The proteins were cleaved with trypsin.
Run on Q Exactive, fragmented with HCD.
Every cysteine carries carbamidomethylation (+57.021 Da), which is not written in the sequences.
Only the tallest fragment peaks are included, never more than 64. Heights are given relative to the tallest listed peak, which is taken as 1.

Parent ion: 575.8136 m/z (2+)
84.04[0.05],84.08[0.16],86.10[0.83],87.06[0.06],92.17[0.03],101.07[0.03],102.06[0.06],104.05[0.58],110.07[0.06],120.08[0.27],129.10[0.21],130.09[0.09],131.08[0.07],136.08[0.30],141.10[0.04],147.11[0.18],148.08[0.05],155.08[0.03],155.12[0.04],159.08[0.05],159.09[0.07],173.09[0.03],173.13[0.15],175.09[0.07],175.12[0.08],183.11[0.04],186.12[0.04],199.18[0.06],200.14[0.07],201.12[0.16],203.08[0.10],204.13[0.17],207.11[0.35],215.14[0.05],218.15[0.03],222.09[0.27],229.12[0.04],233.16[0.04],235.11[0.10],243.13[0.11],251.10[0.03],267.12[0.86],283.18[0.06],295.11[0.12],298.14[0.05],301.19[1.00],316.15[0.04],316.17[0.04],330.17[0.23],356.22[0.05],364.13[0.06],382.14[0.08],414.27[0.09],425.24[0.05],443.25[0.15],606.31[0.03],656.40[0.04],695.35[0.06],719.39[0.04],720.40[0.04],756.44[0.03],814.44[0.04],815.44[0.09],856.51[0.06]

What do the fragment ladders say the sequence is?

The 2+ precursor ion, m/z 575.8136, has neutral mass 1149.613 Da.

y ladder from the C-terminus, baseline water + proton = 19.018:
y1 147.11: +128.09 = K
y2 204.13: +57.02 = G
y3 301.19: +97.06 = P
y4 414.27: +113.08 = L/I
y6 656.40: +242.13 = maybe E + L/I, or K + N; order not shown
y8 856.51: +200.11 = maybe L/I + S, or T + V; order not shown
From: last y ion; to: whole peptide (MH+); difference: 294.11 = maybe F + M(+15.99), or M + Y; order not shown

b ions in order from the N-terminus, measured from a proton (1.007):
b2 295.11: +294.10 = maybe F + M(+15.99), or M + Y; order not shown
b3 382.14: +87.03 = S

b 382.14 plus y 656.40 differs from the neutral mass plus two protons by 113.09 = L/I

Putting the steps together: <gap 294.10>SL<gap 242.13>LPGK. This is not a full sequence. L stands for leucine or isoleucine, which have the same mass.

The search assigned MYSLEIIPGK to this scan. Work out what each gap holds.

294.10: MY, 294.104 by calculation
242.13: EI, 242.127 by calculation
Its calculated mass is 1149.610 Da, and the precursor gives 1149.613.

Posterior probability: 99%
Fragment annotation:
* 147.11 = y1+
* 204.13 = y2+
* 301.19 = y3+
* 414.27 = y4+
* 656.40 = y6+
* 856.51 = y8+
* 295.11 = b2+
* 382.14 = b3+
* 129.10 = y1-H2O+
* 130.09 = y1-NH3+
* 186.12 = y2-H2O+
* 283.18 = y3-H2O+
* 364.13 = b3-H2O+
* 267.12 = a2+
* 155.08 = internal PG
* 173.13 = internal SL-CO
* 183.11 = internal SL-H2O
* 201.12 = internal SL
* 215.14 = internal LE-CO
* 243.13 = internal LE
* 251.10 = internal YS
* 330.17 = internal SLE
* 356.22 = internal LEI
* 443.25 = internal SLEI
* 84.04 = imm E-H2O
* 84.08 = imm K-NH3
* 86.10 = imm L/I
* 102.06 = imm E
* 104.05 = imm M
* 136.08 = imm Y